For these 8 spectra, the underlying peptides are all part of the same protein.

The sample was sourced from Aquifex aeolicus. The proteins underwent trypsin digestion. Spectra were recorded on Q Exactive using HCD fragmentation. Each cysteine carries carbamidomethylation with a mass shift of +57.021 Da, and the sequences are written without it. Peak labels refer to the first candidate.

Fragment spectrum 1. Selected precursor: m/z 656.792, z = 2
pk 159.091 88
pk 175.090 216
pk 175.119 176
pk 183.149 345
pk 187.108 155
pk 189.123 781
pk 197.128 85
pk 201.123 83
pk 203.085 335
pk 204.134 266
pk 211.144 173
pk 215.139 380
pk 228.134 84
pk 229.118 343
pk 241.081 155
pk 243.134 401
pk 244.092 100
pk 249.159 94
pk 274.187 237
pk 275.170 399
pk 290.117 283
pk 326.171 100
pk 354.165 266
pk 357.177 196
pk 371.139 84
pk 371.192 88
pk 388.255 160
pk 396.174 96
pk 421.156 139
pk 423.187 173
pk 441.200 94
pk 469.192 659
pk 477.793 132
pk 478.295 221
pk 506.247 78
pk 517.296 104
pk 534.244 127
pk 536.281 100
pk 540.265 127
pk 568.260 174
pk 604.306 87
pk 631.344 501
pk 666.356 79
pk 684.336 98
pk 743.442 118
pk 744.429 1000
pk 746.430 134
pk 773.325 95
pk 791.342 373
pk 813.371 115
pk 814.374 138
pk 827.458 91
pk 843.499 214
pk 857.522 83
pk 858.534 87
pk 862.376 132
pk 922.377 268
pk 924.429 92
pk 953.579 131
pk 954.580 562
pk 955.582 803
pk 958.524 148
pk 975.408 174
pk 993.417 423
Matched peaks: y2 at 189.123 | b3 at 290.117 | b4 at 421.156 | b5 at 534.244 | b7 at 791.342 | b8 at 922.377 | b9 at 993.417 | b7-H2O at 773.325 | b9-H2O at 975.408 | a5 at 506.247
Candidate: TGMMIEQMAMAV
ID confidence: 0.99

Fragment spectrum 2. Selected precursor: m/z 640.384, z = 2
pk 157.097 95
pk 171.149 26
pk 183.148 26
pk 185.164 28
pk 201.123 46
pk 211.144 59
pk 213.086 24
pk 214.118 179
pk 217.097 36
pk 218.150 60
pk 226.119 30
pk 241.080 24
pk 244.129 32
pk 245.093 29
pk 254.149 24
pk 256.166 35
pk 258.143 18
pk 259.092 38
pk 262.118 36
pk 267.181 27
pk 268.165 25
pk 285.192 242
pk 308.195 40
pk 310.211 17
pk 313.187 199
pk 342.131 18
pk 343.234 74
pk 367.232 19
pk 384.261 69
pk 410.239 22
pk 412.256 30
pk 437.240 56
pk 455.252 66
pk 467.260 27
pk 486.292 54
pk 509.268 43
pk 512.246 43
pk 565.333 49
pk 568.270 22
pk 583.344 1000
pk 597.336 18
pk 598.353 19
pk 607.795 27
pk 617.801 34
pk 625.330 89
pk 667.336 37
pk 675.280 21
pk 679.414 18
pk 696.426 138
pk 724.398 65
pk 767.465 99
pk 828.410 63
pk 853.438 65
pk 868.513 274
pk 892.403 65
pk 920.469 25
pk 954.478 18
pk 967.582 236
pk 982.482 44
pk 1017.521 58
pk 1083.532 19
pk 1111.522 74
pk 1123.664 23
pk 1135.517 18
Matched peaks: y4 at 486.292 | y5 at 583.344 | y6 at 696.426 | y7 at 767.465 | y8 at 868.513 | y9 at 967.582 | y11 at 1123.664 | b2 at 157.097 | b3 at 214.118 | b4 at 313.187 | b5 at 412.256 | y2-H2O at 258.143 | y5-H2O at 565.333 | b8-H2O at 679.414 | a4 at 285.192 | a5 at 384.261 | internal IP-CO at 183.148 | internal VT at 201.123 | internal IP at 211.144 | internal VGV at 256.166 | internal IPP at 308.195 | internal PPIE at 437.240
Candidate: GVGVVTAIPPIEK
ID confidence: 0.99

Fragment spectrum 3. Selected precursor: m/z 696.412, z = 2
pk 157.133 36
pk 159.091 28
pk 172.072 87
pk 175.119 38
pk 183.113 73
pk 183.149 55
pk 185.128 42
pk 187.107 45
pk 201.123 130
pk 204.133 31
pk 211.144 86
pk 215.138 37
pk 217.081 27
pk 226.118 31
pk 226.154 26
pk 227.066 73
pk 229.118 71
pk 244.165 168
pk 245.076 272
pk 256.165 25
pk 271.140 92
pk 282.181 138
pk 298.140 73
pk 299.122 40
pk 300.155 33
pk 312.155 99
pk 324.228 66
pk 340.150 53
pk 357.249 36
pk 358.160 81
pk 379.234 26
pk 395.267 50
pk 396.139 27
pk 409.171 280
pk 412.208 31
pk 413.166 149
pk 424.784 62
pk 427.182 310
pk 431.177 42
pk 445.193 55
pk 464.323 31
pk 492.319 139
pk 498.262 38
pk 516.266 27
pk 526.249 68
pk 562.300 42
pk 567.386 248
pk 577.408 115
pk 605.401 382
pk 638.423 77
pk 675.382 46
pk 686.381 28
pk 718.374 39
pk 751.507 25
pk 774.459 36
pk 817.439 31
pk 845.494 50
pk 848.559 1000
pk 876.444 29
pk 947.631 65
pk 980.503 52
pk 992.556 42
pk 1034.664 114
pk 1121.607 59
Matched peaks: y2 at 244.165 | y3 at 357.249 | y5 at 567.386 | y6 at 638.423 | y7 at 751.507 | y8 at 848.559 | y8(2+) at 424.784 | y9 at 947.631 | y10 at 1034.664 | b2 at 245.076 | b3 at 358.160 | b4 at 445.193 | y2-H2O at 226.154 | b2-H2O at 227.066 | b3-H2O at 340.150 | b4-H2O at 427.182 | b5-H2O at 526.249 | a2 at 217.081 | internal LA-CO at 157.133 | internal IS-H2O at 183.113 | internal PL-CO at 183.149 | internal LA at 185.128 | internal SV at 187.107 | internal IS at 201.123 | internal PL at 211.144 | internal DI at 229.118 | internal PLA at 282.181 | internal PLL at 324.228 | internal PLAP at 379.234 | internal LAPL at 395.267 | internal PLAPL at 492.319 | internal PLAPLL at 605.401
Candidate: EDISVPLAPLLPK
ID confidence: 0.99

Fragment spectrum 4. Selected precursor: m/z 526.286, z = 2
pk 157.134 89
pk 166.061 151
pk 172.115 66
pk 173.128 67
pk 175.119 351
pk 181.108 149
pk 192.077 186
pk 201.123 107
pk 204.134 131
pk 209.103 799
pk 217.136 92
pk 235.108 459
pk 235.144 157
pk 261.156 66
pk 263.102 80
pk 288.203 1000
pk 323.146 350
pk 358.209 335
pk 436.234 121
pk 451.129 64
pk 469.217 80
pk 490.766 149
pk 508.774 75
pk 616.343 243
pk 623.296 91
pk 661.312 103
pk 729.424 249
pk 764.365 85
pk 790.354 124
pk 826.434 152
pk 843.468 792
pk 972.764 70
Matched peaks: y1 at 175.119 | y2 at 288.203 | y5 at 616.343 | y6 at 729.424 | y7 at 843.468 | y8(2+) at 490.766 | b2 at 209.103 | b3 at 323.146 | b4 at 436.234 | b7 at 764.365 | y7-NH3 at 826.434 | a2 at 181.108
Candidate: AHNIVNDIR
ID confidence: 0.99

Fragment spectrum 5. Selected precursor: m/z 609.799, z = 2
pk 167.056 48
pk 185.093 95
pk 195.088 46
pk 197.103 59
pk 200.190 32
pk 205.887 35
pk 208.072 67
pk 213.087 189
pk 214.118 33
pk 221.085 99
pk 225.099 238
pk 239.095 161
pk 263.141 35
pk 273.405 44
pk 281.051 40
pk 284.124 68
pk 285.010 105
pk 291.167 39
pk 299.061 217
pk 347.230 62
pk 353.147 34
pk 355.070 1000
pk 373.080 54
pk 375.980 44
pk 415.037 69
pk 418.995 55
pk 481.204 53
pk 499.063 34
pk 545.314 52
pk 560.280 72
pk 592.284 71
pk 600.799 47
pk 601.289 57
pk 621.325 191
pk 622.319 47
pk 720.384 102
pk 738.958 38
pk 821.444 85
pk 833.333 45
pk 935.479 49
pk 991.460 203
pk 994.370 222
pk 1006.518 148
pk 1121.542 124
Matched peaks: y3 at 291.167 | y6 at 621.325 | y7 at 720.384 | y8 at 821.444 | y9 at 935.479 | y10 at 1006.518 | y11 at 1121.542 | b2 at 213.087 | b3 at 284.124 | b5-H2O at 481.204 | a2 at 185.093 | parent-H2O(2+) at 600.799 | parent-NH3(2+) at 601.289
Candidate: PDANTVTTQSGK
ID confidence: 0.99

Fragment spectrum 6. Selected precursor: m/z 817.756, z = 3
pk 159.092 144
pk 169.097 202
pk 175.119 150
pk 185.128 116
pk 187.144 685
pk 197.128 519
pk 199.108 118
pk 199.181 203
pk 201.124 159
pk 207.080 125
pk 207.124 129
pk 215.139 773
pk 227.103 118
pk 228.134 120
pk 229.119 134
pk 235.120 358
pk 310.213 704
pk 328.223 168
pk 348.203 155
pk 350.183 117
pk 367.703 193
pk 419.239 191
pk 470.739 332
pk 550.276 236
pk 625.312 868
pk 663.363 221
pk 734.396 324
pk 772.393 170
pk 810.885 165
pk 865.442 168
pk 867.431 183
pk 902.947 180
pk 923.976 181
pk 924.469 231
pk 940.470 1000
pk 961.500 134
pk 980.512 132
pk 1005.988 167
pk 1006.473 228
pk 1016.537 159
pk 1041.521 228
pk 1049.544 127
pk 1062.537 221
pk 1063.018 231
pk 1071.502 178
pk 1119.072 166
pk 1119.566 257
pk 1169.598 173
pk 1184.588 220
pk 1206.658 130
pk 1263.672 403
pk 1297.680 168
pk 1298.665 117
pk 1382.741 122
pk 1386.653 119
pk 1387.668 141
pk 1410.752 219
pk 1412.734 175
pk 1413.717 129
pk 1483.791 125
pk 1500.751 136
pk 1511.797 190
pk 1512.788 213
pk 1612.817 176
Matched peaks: y2 at 207.080 | y6 at 625.312 | y7 at 772.393 | y9 at 940.470 | y9(2+) at 470.739 | y10 at 1041.521 | y18(2+) at 1005.988 | y19(2+) at 1062.537 | y20(2+) at 1119.072 | y21(2+) at 1169.598 | b2 at 215.139 | b3 at 328.223 | b10 at 1206.658 | b11 at 1263.672 | b12 at 1410.752 | b13 at 1511.797 | b2-H2O at 197.128 | b3-H2O at 310.213 | a2 at 187.144 | a13 at 1483.791 | internal PA at 169.097 | internal LA at 185.128 | internal TP at 199.108 | internal IS at 201.124 | internal PH-CO at 207.124 | internal PH at 235.120 | internal PHL at 348.203 | internal PHLA at 419.239 | internal PAFPH at 550.276 | internal PAFPHL at 663.363 | y20(2+) M+1 at 1119.566 | b13 M+1 at 1512.788
Candidate: ITLISDRPYFGFTPAFPHLAMG
ID confidence: 0.99

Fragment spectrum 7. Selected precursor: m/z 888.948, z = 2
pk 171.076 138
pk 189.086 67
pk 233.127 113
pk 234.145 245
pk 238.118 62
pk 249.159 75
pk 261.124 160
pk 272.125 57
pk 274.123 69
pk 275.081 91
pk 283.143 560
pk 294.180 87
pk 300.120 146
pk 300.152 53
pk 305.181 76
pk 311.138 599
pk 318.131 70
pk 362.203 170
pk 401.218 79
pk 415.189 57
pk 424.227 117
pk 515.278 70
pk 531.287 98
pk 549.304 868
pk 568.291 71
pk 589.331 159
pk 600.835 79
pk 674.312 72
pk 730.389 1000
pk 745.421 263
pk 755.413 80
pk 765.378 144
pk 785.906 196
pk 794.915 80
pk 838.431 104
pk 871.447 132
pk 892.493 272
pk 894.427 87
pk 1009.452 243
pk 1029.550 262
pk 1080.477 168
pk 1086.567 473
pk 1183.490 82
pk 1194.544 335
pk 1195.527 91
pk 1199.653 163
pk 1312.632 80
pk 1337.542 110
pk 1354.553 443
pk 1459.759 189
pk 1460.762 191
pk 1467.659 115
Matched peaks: y2 at 234.145 | y3 at 305.181 | y4 at 362.203 | y7 at 589.331 | y9 at 745.421 | y10 at 892.493 | y11 at 1029.550 | y11(2+) at 515.278 | y12 at 1086.567 | y13 at 1199.653 | y15 at 1459.759 | y15(2+) at 730.389 | y16(2+) at 794.915 | y17(2+) at 838.431 | b2 at 189.086 | b3 at 318.131 | b4 at 415.189 | y16-H2O(2+) at 785.906 | b2-H2O at 171.076 | b3-H2O at 300.120 | internal PY-CO at 233.127 | internal PY at 261.124 | internal PYLGH at 568.291 | y15 M+1 at 1460.762
Candidate: TSEPYLGHFGVGGIGASK
ID confidence: 0.99

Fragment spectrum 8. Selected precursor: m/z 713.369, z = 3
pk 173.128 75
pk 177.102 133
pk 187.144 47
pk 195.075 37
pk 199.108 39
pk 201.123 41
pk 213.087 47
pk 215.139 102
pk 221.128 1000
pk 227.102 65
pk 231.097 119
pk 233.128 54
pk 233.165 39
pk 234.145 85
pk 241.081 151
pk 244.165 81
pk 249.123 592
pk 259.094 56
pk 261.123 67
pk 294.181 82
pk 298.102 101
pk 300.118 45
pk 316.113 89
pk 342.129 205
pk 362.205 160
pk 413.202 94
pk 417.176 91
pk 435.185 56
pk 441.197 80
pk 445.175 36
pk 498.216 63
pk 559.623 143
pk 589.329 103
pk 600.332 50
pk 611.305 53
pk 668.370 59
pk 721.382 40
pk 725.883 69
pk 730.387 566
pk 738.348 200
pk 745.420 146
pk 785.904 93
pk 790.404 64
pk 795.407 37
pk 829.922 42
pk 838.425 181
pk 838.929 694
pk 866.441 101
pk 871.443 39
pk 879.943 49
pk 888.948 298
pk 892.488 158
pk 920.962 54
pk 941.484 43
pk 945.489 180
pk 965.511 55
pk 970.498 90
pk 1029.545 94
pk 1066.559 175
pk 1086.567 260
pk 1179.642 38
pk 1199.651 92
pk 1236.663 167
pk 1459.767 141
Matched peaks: y2 at 234.145 | y7 at 589.329 | y9 at 745.420 | y10 at 892.488 | y11 at 1029.545 | y12 at 1086.567 | y13 at 1199.651 | y13(2+) at 600.332 | y15 at 1459.767 | y15(2+) at 730.387 | y17(2+) at 838.425 | y19(2+) at 945.489 | b2 at 249.123 | b3 at 362.205 | b17(2+) at 888.948 | y15-H2O(2+) at 721.382 | y16-H2O(2+) at 785.904 | b17-H2O(2+) at 879.943 | a2 at 221.128 | internal IT-CO at 187.144 | internal EP-CO at 199.108 | internal IT at 215.139 | internal EP at 227.102 | internal PY-CO at 233.128 | internal PY at 261.123
Candidate: TFITSEPYLGHFGVGGIGASK
ID confidence: 0.99

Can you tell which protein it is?
Sulfide-quinone reductase (sqr, O67931).

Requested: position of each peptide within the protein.
ITLISDRPYFGFTPAFPHLAMG (30-51), EDISVPLAPLLPK (56-68), PDANTVTTQSGK (83-94), TFITSEPYLGHFGVGGIGASK (183-203), TSEPYLGHFGVGGIGASK (186-203), GVGVVTAIPPIEK (291-303), TGMMIEQMAMAV (313-324), AHNIVNDIR (325-333).

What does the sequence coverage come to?
24% of the sequence (102 out of 430 residues).